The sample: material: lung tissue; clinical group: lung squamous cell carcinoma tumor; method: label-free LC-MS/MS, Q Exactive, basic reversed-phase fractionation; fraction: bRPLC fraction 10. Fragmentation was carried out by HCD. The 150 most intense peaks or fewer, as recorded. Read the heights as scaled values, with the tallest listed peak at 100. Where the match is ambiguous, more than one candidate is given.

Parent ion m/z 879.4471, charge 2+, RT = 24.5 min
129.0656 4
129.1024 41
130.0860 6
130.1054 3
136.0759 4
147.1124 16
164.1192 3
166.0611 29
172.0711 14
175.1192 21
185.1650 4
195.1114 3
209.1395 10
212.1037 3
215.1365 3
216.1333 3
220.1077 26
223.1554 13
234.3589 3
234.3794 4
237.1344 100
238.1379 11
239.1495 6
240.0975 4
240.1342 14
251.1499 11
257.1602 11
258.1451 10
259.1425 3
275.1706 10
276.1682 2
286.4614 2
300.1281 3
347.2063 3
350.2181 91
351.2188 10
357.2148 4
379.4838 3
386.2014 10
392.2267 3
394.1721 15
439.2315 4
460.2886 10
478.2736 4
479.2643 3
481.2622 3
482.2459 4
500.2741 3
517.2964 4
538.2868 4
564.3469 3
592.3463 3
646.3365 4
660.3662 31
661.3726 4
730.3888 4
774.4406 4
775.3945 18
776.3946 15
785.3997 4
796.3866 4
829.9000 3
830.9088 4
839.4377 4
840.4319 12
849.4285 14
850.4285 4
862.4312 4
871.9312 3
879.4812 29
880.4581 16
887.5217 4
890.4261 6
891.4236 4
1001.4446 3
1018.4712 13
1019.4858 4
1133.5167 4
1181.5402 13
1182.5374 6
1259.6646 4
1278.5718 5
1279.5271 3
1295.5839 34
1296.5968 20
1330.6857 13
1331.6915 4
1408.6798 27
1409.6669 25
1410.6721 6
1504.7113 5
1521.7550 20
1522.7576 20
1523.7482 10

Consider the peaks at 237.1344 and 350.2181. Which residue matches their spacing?
A residue mass of 113.0841, that of leucine or isoleucine (L/I), matches the observed gap of 113.0837.

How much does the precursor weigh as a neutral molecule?
1756.880 Da, i.e. (m/z − 1.00728) × 2.

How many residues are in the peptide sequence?
Peptide length = 15 residues.

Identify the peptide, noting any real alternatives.
VHLINYQDDAELATR
Probability: 0.99

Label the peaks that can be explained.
[(136.0759, "immonium Y"), (175.1192, "y1"), (209.1395, "a2"), (223.1554, "internal HL-CO"), (237.1344, "b2"), (238.1379, "b2 13C"), (251.1499, "internal HL"), (259.1425, "y2-NH3"), (276.1682, "y2"), (347.2063, "y3"), (350.2181, "b3"), (351.2188, "b3 13C"), (460.2886, "y4"), (478.2736, "internal HLIN"), (660.3662, "y6"), (661.3726, "y6 13C"), (775.3945, "y7"), (776.3946, "y7 13C"), (829.9000, "y14^2"), (890.4261, "y8"), (891.4236, "y8 13C"), (1001.4446, "y9-NH3"), (1018.4712, "y9"), (1181.5402, "y10"), (1182.5374, "y10 13C"), (1278.5718, "y11-NH3"), (1295.5839, "y11"), (1296.5968, "y11 13C"), (1408.6798, "y12"), (1504.7113, "y13-NH3"), (1521.7550, "y13"), (1522.7576, "y13 13C"), (1523.7482, "y13 13C2")]

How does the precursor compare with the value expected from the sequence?
From the calculated m/z, 879.4445, an error of +3.0 ppm follows.